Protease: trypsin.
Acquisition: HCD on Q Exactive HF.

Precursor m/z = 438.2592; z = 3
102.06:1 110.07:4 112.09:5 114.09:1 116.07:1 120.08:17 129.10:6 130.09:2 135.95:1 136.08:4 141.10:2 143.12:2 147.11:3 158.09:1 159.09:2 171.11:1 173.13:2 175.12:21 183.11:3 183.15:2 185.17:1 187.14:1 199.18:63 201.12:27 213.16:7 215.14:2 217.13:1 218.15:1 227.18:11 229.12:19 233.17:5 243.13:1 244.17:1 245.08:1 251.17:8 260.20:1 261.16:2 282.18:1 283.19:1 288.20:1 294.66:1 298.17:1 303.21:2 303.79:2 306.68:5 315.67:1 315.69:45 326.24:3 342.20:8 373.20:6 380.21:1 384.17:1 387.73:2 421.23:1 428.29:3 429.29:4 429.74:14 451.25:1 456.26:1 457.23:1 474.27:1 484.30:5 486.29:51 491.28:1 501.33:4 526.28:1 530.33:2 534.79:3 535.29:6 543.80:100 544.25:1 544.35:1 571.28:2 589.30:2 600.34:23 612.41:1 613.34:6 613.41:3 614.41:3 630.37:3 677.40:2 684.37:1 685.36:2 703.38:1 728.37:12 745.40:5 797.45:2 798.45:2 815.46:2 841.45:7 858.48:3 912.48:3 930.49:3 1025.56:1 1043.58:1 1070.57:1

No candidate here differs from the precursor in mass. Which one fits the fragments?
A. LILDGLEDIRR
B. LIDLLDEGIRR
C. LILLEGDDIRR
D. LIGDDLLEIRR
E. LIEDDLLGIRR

Which one? B, LIDLLDEGIRR. Tally of matched b and y ions: 6 for A, 14 for B, 4 for C, 4 for D and 7 for E.

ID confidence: high
Peak annotations: 543.80 (y9²⁺), 199.18 (a2), 486.29 (y8²⁺), 315.69 (y5²⁺), 201.12 (internal-ID-CO), 600.34 (y10²⁺), 175.12 (y1), 229.12 (internal-ID), 429.74 (y7²⁺), 728.37 (y6-NH3), 227.18 (b2), 342.20 (b3), 251.17 (y4²⁺), 841.45 (y7-NH3), 535.29 (y9-NH3²⁺), 373.20 (y6²⁺), 613.34 (y5-NH3), 484.30 (y4-NH3), 306.68 (y5-H2O²⁺), 745.40 (y6), 112.09 (imm R-NH3), 501.33 (y4), 630.37 (y5), 534.79 (y9-H2O²⁺), 858.48 (y7), 143.12 (internal-GI-CO), 456.26 (internal-EGIR), 457.23 (internal-DLLD), 102.06 (imm E), 421.23 (y7-NH3²⁺), 171.11 (internal-GI), 245.08 (internal-DE), 158.09 (y1-NH3)